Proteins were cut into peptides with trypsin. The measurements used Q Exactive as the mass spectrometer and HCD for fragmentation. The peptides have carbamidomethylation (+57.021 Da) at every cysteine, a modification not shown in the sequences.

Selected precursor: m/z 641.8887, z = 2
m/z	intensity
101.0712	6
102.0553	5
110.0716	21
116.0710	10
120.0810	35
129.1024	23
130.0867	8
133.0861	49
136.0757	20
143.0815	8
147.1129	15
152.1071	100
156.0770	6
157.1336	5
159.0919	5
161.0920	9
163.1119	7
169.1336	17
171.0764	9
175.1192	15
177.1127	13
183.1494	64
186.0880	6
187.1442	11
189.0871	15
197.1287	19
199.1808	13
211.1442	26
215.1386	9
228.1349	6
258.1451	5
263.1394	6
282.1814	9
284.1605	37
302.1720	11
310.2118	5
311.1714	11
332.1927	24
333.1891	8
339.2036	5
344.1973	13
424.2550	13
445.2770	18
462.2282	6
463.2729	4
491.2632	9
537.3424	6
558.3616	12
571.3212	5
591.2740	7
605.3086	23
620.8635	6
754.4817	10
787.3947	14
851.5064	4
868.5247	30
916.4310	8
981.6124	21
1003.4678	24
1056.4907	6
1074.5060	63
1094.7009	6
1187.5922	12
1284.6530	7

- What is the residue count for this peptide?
  Length: 11 residues.

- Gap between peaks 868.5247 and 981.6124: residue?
  Gap of 113.0877 observed, consistent with residue mass 113.0841 for leucine or isoleucine (L/I).

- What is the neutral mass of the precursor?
  With 1.00728 as the proton mass, (m/z − 1.00728) × 2 = 1281.763 Da.

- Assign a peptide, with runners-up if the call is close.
  1. STLLNK[Crotonyl]LLGQK (99%)

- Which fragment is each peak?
  - 284.1605: b3-H2O+
- 868.5247: y7+
- 332.1927: y3+
- 129.1024: y1-H2O+
- 981.6124: y8+
- 445.2770: y4+
- 189.0871: b2+
- 147.1129: y1+
- 424.2550: int. LNK[Crotonyl]
- 558.3616: y5+
- 302.1720: b3+
- 754.4817: y6+
- 161.0920: a2+
- 171.0764: b2-H2O+
- 130.0867: y1-NH3+
- 537.3424: int. LLNK[Crotonyl]
- 1094.7009: y9+
- 101.0712: imm Q
- 258.1451: y2-NH3+
- 851.5064: y7-NH3+

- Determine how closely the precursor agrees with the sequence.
  From the calculated m/z, 641.8901, an error of -2.2 ppm follows.